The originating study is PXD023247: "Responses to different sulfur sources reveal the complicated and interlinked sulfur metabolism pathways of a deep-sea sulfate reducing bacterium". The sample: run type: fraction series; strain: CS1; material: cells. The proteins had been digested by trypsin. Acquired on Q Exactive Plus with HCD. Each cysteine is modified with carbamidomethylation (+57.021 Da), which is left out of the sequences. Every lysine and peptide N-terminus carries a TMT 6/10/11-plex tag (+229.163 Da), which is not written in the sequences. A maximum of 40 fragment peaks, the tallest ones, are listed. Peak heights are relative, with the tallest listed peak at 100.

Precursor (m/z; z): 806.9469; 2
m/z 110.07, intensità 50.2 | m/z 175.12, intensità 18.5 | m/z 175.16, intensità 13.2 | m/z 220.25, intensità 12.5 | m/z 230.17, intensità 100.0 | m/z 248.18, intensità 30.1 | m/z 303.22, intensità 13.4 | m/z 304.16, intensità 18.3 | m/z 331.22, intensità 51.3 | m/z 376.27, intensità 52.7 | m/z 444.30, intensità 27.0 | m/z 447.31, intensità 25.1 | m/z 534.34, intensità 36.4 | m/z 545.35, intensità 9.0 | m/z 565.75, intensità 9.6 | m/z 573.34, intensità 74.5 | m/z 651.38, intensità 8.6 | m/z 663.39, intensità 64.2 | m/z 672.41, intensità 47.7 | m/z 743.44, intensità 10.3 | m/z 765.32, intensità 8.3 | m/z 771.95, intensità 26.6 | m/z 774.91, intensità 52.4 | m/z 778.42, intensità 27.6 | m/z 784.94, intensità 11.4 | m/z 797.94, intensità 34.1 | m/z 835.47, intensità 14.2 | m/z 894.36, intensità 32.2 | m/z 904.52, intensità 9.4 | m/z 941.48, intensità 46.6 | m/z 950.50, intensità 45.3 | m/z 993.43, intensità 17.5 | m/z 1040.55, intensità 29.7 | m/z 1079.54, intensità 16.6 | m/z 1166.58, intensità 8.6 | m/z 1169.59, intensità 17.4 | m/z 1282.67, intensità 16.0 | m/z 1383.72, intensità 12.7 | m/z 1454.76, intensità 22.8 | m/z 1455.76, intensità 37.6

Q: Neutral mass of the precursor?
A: Multiplying (m/z − 1.00728) by 2 gives a neutral mass of 1611.879 Da.

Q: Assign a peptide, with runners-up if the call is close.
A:
- TLEVYDESAK - high

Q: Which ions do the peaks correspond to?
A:
230.17  whole tag
573.34  b(3)
663.39  y(4)
376.27  y(1)
331.22  b(1)
672.41  b(4)
941.48  y(6)
950.50  b(6)
534.34  y(3)
797.94  precursor-H2O++
1040.55  y(7)
778.42  y(5)
444.30  b(2)
447.31  y(2)
1169.59  y(8)
1079.54  b(7)
1282.67  y(9)
835.47  b(5)
303.22  a(1)
545.35  a(3)
1166.58  b(8)

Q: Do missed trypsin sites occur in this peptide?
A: Missed sites: 0.

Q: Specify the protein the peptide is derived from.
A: Peptidase M16 (E8L03_09480, A0ABX6NEW2), residues 872 to 881 (not unique: other genes encoding it, 1).